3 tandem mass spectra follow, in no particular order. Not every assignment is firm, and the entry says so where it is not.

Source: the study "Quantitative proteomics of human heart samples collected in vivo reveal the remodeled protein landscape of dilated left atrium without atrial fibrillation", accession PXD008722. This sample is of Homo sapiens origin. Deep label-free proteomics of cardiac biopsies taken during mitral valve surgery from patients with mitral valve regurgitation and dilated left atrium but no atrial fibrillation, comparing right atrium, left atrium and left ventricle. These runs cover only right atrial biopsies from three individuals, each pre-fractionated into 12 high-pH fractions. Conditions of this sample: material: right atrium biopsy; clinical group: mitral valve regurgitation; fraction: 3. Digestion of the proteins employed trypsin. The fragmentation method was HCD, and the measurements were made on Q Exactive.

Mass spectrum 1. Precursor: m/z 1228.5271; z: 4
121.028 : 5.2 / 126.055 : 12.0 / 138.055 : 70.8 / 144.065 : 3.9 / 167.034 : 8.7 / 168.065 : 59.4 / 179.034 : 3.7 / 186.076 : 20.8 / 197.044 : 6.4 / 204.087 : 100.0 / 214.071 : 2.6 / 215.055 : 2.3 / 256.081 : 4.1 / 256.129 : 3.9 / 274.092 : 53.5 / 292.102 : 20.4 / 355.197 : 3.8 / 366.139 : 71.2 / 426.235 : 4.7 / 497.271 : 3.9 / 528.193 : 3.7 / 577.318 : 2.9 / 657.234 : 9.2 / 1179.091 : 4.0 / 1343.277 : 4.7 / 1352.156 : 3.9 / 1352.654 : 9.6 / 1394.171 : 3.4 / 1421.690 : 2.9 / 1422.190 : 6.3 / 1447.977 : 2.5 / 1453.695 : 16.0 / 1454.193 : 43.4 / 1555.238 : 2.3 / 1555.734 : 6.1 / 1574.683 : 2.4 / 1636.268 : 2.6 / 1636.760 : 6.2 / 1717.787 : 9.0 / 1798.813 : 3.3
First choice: no confident match

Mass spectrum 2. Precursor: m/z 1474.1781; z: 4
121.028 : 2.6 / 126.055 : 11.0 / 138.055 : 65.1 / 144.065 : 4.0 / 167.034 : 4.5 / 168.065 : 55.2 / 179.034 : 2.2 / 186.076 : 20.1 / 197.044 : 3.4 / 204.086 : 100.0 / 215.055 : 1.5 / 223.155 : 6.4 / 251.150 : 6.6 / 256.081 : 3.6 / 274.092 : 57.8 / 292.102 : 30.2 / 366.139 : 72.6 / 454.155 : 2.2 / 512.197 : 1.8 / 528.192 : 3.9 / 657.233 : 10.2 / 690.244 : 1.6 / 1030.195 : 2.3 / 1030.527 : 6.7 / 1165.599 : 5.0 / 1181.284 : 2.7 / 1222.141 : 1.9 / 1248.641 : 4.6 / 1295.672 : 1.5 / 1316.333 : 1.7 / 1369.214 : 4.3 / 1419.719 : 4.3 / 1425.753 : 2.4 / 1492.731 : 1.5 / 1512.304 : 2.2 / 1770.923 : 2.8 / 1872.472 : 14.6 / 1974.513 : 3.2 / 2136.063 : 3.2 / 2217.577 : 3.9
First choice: none found

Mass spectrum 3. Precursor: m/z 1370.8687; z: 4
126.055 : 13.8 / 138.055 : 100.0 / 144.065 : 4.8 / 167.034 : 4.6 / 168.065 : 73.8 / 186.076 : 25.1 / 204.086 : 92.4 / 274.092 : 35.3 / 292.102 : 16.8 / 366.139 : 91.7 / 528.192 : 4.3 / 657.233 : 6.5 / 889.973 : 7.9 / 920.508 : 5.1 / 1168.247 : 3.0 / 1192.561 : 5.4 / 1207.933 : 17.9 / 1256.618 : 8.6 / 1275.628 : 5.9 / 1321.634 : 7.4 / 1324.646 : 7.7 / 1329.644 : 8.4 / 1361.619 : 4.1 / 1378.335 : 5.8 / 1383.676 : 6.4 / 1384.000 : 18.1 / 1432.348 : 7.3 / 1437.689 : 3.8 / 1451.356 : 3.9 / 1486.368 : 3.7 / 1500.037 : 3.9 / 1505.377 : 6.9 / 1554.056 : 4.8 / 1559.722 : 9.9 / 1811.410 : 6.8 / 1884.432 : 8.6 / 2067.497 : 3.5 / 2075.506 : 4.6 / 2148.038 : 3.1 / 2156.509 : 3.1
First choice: no confident match